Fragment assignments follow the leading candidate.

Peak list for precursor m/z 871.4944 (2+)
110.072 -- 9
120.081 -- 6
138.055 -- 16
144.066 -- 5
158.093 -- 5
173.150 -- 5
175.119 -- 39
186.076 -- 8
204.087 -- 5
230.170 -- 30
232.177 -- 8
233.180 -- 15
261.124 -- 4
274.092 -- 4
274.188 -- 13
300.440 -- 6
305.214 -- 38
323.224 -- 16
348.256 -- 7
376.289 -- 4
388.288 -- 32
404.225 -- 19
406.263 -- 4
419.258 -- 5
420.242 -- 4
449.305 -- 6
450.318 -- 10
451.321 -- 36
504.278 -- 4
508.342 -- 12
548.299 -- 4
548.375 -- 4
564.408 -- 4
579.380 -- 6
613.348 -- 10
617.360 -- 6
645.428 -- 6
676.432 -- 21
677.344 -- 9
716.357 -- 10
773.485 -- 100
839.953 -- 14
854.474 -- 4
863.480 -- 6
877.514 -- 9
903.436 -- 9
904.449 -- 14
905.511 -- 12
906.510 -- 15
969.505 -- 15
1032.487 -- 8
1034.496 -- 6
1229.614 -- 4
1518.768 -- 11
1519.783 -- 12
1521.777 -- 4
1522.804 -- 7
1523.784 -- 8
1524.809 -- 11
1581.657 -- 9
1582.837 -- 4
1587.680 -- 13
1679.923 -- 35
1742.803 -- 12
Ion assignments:
451.321,y_1+
508.342,y_2+
579.380,y_3+
676.432,y_4+
773.485,y_5+
261.124,b_2+
969.505,b_5+
905.511,b_5-CH4SO+
120.081,Imm-F
305.214,whole tag
Assignment: (ac)-AFM(ox)EK(tmtpro)PPAGK(tmtpro)
P(correct): 99%
Mods: acetylation on the N-terminus, oxidation on M3, a TMTpro tag on K5 and a TMTpro tag on K10 | Calculated mass: 1740.9730 Da | Protein: PX domain-containing protein kinase-like protein (PXK, Q7Z7A4) | Neutral mass: 1740.974 Da

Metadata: Sample origin: Homo sapiens. The proteins were cleaved with trypsin. Which instrument? Q Exactive HF-X. Multiply charged fragments may be listed at their singly charged m/z, since the data were charge-deconvoluted.